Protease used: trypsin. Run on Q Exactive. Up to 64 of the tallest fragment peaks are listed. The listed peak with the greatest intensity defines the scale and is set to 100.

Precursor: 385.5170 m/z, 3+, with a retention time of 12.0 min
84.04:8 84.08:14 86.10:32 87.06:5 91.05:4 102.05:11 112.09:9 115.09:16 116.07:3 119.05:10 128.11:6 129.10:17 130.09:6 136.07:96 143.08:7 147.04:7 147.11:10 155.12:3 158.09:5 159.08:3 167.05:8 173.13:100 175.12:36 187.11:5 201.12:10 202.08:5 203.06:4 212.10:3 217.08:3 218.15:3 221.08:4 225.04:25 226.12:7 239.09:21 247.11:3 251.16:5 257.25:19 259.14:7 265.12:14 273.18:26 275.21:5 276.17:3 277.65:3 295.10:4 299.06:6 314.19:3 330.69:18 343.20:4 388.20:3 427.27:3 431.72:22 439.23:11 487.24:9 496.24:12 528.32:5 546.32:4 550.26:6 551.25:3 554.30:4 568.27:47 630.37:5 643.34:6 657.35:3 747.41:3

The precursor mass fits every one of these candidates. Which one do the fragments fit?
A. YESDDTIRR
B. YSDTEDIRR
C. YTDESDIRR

Choice A (YESDDTIRR).

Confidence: 0.99
Marked peaks:
ion	m/z
immonium Y	136.07
y1	175.12
immonium L/I	86.10
y4²⁺	273.18
y7²⁺	431.72
y5²⁺	330.69
a2	265.12
y8²⁺	496.24
immonium E	102.05
y8-H2O²⁺	487.24
immonium R-NH3	112.09
immonium E-H2O	84.04
y6³⁺	259.14
y5-NH3	643.34
y1-NH3	158.09
y4-NH3	528.32
y2-NH3	314.19
y3-NH3	427.27
y6²⁺	388.20